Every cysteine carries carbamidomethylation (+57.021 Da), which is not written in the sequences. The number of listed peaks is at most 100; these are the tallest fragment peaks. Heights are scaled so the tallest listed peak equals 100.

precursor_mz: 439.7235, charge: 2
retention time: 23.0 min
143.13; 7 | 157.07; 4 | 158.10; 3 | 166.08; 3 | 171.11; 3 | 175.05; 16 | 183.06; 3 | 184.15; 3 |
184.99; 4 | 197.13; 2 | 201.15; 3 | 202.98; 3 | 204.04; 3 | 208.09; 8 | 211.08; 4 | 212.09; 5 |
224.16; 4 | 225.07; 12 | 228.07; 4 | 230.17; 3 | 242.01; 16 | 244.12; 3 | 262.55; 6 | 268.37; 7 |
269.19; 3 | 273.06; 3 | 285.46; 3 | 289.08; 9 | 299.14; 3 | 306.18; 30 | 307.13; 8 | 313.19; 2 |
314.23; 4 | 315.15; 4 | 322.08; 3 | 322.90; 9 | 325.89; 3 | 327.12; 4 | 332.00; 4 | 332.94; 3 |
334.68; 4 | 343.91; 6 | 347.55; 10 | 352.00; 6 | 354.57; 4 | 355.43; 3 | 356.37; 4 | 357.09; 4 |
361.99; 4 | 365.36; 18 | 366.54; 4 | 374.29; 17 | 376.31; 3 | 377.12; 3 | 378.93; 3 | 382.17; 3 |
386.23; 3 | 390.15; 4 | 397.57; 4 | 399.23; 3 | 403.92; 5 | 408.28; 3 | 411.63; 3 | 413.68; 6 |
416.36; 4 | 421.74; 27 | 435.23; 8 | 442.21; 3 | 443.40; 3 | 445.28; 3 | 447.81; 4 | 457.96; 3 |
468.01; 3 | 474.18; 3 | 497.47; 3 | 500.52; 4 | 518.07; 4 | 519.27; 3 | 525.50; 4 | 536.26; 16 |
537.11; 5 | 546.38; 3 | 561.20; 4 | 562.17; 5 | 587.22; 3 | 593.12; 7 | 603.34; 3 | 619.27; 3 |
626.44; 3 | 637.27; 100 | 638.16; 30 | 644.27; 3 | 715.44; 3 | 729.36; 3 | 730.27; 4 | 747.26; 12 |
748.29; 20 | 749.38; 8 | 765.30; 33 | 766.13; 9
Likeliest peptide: IQTTEMR
Confidence: almost certain
Molecular formula: C35H63N11O13S
Precursor mass error: -0.3 ppm
Share of listed intensity explained: 49%
Taxon: Filifactor alocis
Measured neutral mass: 877.432 Da
Residues whose order the peaks leave open: none
Ion assignments: 175.05: y(1), 224.16: b(2)-H2O, 225.07: b(2)-NH3, 242.01: b(2), 289.08: y(2)-NH3, 306.18: y(2), 374.29: y(6)-H2O++, 435.23: y(3), 536.26: y(4), 537.11: y(4) isotope, 619.27: y(5)-H2O, 637.27: y(5), 638.16: y(5) isotope, 747.26: y(6)-H2O, 748.29: y(6)-NH3, 749.38: y(6)-NH3 isotope, 765.30: y(6), 766.13: y(6) isotope

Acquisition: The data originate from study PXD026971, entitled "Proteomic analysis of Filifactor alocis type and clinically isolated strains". The sample originates from Filifactor alocis. Sample details: material: cells; medium: fastidious anaerobe agar; time: 3 days; extract: tryptic digest (PreOmics iST). Proteolysis: trypsin. The peptide ions were fragmented by HCD; the mass spectrometer was Orbitrap Fusion. Low-resolution MS/MS; allow 0.5 m/z on fragment masses.